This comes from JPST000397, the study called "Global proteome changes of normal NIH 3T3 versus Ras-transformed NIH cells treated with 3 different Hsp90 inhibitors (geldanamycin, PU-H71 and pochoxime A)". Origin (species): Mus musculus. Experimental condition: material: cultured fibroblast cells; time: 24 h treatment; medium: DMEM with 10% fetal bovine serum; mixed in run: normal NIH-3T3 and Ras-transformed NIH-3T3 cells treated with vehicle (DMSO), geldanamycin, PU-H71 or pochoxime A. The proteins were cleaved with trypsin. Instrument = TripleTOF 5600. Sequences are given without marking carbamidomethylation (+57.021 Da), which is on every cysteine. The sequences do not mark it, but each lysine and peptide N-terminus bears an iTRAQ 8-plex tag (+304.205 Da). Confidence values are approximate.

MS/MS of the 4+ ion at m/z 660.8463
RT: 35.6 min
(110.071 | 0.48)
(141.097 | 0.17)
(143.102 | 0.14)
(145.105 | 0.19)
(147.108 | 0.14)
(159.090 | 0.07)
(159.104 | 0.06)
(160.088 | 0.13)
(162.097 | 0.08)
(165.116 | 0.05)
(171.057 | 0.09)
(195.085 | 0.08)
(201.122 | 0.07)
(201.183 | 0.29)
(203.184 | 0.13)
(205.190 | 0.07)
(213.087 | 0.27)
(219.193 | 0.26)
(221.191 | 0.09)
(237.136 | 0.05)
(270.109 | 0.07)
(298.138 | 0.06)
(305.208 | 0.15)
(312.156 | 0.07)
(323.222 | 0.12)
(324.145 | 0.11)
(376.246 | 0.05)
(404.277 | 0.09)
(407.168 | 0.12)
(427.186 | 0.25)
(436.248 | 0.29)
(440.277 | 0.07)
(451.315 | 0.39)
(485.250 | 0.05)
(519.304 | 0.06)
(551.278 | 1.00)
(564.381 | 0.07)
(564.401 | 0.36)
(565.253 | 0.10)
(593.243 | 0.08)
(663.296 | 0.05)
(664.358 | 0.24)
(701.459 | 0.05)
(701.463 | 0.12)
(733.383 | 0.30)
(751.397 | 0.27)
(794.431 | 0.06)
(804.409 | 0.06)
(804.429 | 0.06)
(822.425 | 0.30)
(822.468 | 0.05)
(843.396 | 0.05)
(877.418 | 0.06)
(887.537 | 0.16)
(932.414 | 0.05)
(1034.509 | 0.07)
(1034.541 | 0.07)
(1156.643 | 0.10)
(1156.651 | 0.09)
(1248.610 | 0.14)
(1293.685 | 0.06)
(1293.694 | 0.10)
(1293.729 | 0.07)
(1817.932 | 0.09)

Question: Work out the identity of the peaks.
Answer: 110.071 [H immonium]; 159.090 [W immonium]; 195.085 [internal HG]; 201.122 [internal IS]; 213.087 [internal PD]; 237.136 [internal VH]; 270.109 [internal GPD]; 312.156 [internal PDV]; 324.145 [internal WH]; 407.168 [internal HGPD]; 436.248 [b1]; 451.315 [y1]; 551.278 [b2]; 564.401 [y2]; 664.358 [b3]; 701.463 [y3]; 733.383 [b4-H2O]; 751.397 [b4]; 794.431 [a5]; 804.429 [b5-H2O]; 822.425 [b5]; 877.418 [b14²⁺]; 887.537 [y4]; 1034.509 [b7]; 1156.643 [y7]; 1248.610 [b9]; 1293.694 [y8]

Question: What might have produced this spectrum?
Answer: MDISAPDVDVHGPDWHLK
Assignment confidence: 99%